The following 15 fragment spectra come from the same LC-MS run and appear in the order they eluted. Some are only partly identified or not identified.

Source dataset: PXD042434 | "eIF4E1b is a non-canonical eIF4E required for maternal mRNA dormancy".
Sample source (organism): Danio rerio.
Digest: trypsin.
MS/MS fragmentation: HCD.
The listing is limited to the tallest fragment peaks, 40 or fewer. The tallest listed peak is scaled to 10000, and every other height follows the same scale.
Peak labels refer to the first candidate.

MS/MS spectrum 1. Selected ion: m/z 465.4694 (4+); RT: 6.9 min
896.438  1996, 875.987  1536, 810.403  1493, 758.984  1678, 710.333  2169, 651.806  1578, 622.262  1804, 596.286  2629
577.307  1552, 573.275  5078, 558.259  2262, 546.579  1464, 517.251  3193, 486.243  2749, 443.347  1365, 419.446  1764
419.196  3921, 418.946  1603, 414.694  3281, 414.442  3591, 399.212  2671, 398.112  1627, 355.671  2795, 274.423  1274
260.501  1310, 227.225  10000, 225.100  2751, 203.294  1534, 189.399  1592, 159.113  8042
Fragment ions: y3 at 399.21 | y4 at 486.24 | y5 at 573.28 | y6 at 710.33 | y6(2+) at 355.67 | y8 at 896.44 | y9(2+) at 517.25 | y11(2+) at 596.29 | y15(3+) at 558.26 | y15(4+) at 418.95 | y12-NH3(2+) at 651.81 | a2 at 159.11 | int HS at 225.10
Peptide: SVHSEQSAHSVHSSHSR [confident, 99%]
Calculated mass: 1857.8466 Da
Precursor mass error: +1.0 ppm
Bond coverage: 8 of 16
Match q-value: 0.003
Taxon: Danio rerio

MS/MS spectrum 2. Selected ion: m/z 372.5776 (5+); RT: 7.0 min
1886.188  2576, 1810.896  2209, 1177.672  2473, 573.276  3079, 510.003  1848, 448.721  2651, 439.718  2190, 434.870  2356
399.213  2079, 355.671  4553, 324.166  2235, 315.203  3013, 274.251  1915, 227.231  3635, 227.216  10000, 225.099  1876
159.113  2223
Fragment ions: y3 at 399.21 | y5 at 573.28 | y6(2+) at 355.67 | y8(2+) at 448.72 | b3 at 324.17 | y8-H2O(2+) at 439.72 | a2 at 159.11
Peptide: SVHSEQSAHSVHSSHSR [probable, 90%]
Calculated mass: 1857.8466 Da
Precursor mass error: +2.7 ppm
Bond coverage: 5 of 16
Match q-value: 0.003
Taxon: Danio rerio

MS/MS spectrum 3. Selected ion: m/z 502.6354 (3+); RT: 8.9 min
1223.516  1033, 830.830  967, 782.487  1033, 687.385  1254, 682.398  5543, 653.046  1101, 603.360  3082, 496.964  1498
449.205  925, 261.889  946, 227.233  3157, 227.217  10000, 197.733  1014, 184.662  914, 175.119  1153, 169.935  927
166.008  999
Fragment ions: no assignments
Peptide: no confident match

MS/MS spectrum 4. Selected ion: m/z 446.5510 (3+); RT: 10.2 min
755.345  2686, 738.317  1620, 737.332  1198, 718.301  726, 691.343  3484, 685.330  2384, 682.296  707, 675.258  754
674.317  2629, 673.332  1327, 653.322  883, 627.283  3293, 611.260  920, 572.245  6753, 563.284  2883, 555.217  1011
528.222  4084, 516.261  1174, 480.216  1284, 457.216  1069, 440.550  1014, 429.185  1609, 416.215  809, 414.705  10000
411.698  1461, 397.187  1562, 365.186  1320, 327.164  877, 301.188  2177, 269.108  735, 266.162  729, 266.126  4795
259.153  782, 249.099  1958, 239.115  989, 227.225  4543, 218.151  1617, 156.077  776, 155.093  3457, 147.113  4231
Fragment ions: y1 at 147.11 | y4 at 516.26 | y5 at 653.32 | y5(2+) at 327.16 | b4 at 457.22 | b5 at 572.25 | b6 at 685.33 | b7(2+) at 411.70 | y2-H2O at 266.16 | b5-NH3 at 555.22 | prec-H2O(3+) at 440.55
Peptide: REGNDLHMTHK [probable, 85%]
Calculated mass: 1336.6306 Da
Precursor mass error: +0.4 ppm
Bond coverage: 5 of 10
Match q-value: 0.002
Taxon: Danio rerio

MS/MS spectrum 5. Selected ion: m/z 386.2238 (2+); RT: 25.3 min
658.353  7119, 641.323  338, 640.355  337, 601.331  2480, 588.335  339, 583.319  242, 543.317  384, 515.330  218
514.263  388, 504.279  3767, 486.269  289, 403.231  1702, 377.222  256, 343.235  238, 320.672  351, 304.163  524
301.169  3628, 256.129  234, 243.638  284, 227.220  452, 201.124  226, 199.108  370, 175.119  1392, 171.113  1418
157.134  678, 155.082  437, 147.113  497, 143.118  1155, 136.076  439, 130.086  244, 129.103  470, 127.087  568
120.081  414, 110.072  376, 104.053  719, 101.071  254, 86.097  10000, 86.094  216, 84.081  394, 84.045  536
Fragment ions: y1 at 175.12 | y2 at 304.16 | y3 at 403.23 | y4 at 504.28 | y5 at 601.33 | y5(2+) at 301.17 | y6 at 658.35 | b2 at 171.11 | y4-H2O at 486.27 | y4-H2O(2+) at 243.64 | y5-H2O at 583.32 | y6-NH3 at 641.32 | y6-H2O(2+) at 320.67 | a2 at 143.12 | int GP-CO at 127.09 | int GP at 155.08 | int PT at 199.11 | int TV at 201.12 | int GPT at 256.13 | Imm-E-H2O at 84.05 | Imm-L/I at 86.10
Peptide: IGPTVER [probable, 95%]
Calculated mass: 770.4287 Da
Precursor mass error: +5.7 ppm
Bond coverage: 6 of 6
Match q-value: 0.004
Taxon: Danio rerio

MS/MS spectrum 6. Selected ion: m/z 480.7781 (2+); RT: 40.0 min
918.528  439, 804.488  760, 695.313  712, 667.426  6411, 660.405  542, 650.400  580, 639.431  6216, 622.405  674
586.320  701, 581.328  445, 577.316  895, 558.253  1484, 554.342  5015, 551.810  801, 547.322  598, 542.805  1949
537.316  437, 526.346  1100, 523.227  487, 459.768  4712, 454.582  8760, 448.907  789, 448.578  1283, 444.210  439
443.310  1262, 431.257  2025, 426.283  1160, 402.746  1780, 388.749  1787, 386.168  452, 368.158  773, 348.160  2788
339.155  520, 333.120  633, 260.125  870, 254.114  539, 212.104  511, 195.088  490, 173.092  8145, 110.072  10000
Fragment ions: y5 at 547.32 | y6 at 660.41 | b3-H2O at 212.10
Peptide: AASALTSAIR [possible, 60%]

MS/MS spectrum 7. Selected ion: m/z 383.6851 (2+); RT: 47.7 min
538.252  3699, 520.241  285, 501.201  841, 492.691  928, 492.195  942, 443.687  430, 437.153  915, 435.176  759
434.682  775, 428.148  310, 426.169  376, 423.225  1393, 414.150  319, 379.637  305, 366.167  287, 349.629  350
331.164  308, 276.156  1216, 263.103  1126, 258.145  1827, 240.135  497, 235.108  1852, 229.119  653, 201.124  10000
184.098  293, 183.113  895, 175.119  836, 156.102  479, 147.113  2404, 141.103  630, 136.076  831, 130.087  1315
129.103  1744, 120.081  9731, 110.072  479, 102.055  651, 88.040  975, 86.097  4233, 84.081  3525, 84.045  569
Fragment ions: no assignments
Peptide: unknown

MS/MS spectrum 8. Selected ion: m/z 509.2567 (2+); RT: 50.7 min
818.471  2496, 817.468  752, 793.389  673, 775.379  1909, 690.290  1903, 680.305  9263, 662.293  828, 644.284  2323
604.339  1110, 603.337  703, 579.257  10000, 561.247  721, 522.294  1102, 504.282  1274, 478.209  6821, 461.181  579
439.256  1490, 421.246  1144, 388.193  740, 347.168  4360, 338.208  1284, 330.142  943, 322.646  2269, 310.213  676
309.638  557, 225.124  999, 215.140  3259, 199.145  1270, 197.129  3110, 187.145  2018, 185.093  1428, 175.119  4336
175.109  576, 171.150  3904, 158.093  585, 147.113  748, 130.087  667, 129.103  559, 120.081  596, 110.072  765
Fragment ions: no assignments
Peptide: none found

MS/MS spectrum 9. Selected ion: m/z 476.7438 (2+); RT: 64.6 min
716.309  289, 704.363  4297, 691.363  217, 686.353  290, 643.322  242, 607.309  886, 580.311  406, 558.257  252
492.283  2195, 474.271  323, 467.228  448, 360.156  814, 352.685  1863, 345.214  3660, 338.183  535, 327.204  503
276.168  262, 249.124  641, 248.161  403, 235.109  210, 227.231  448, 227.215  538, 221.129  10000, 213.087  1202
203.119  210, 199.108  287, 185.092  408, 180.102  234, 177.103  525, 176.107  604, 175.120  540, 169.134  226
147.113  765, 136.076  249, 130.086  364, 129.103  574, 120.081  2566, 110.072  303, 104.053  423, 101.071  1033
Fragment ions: y1 at 147.11 | y2 at 248.16 | y3 at 345.21 | y4 at 492.28 | y5 at 607.31 | y6 at 704.36 | y6(2+) at 352.69 | b2 at 249.12 | y1-H2O at 129.10 | y1-NH3 at 130.09 | y3-H2O at 327.20 | y4-H2O at 474.27 | y6-H2O at 686.35 | a2 at 221.13 | int PD-CO at 185.09 | int PT at 199.11 | int PD at 213.09 | int FPD at 360.16 | int PDFPT at 558.26 | Imm-F at 120.08
Peptide: TFPDFPTK [confident, 98%]
Calculated mass: 951.4702 Da
Precursor mass error: +3.0 ppm
Bond coverage: 6 of 7
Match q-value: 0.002
Taxon: Danio rerio

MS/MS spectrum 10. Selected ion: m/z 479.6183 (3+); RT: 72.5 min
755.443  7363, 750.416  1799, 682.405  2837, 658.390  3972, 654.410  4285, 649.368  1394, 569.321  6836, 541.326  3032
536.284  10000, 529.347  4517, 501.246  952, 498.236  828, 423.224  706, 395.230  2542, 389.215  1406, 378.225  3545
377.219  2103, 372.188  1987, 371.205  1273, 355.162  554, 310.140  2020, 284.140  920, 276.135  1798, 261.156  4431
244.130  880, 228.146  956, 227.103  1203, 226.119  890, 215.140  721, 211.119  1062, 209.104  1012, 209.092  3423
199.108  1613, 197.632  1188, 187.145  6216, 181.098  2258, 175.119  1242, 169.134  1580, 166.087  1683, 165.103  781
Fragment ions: y1 at 175.12 | y5 at 529.35 | y6 at 658.39 | y7 at 755.44 | y7(2+) at 378.23 | b2 at 228.15 | b5 at 569.32 | b6 at 682.41 | b2-NH3 at 211.12 | a5 at 541.33 | a6 at 654.41 | int PEGA at 355.16
Peptide: ARPPFIPEGALLR [confident, 99%]
Calculated mass: 1435.8300 Da
Precursor mass error: +2.2 ppm
Bond coverage: 6 of 12
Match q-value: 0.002
Taxon: Danio rerio

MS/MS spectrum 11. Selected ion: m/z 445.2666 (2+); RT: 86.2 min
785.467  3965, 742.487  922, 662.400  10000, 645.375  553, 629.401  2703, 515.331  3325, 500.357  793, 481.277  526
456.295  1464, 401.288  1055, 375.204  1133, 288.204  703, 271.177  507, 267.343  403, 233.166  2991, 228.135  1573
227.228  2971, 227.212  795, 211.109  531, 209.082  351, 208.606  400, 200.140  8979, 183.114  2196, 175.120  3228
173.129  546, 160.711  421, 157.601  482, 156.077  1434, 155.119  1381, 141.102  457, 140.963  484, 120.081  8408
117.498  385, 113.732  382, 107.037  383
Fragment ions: y1 at 175.12 | y2 at 288.20 | y3 at 401.29 | y4 at 515.33 | y5 at 662.40 | b2 at 228.14 | b3 at 375.20 | y2-NH3 at 271.18 | y5-NH3 at 645.38 | b2-NH3 at 211.11 | a2 at 200.14 | Imm-F at 120.08
Peptide: NLFNLIR [probable, 90%]
Calculated mass: 888.5181 Da
Precursor mass error: +0.6 ppm
Bond coverage: 5 of 6
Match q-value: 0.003
Taxon: Danio rerio

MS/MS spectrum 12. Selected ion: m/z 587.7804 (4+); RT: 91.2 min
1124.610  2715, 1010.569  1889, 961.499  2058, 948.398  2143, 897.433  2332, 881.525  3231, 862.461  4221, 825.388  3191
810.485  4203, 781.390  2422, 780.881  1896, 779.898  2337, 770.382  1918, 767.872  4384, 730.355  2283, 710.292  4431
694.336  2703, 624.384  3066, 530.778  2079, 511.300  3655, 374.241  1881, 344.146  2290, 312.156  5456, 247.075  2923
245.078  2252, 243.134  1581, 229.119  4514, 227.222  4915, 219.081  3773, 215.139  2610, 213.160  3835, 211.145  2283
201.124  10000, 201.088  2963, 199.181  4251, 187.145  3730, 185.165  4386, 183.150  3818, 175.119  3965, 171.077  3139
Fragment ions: no assignments
Peptide: no peptide assigned

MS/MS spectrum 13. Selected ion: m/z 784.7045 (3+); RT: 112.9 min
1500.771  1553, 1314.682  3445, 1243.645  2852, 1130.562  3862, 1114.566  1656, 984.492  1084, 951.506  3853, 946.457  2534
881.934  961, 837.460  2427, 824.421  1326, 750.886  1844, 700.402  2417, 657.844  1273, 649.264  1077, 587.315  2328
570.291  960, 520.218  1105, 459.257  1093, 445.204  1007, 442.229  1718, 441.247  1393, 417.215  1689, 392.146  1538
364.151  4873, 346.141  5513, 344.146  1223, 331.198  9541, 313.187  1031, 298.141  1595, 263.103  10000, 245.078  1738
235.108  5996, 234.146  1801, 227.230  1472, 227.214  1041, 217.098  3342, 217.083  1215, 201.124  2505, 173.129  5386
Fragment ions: no assignments
Peptide: none found

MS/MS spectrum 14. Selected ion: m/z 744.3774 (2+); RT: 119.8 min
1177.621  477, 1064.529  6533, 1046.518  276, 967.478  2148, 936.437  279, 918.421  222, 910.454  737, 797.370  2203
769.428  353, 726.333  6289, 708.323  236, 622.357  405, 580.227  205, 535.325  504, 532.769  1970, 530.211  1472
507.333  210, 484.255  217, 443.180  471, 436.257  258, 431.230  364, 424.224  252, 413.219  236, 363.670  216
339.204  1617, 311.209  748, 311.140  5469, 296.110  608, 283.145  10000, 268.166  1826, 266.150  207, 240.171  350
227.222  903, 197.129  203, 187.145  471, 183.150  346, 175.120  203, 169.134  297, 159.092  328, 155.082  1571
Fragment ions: no assignments
Peptide: none found

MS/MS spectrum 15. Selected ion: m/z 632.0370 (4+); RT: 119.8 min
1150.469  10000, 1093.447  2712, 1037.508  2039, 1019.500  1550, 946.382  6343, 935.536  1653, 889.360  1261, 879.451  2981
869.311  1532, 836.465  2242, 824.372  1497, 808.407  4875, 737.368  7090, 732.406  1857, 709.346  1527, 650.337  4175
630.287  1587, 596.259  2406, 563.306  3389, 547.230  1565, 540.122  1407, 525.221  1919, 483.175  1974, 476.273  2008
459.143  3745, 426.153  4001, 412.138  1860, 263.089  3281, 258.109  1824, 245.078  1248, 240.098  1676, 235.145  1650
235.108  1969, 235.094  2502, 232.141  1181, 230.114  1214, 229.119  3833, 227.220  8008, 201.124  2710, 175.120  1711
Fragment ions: no assignments
Peptide: unidentified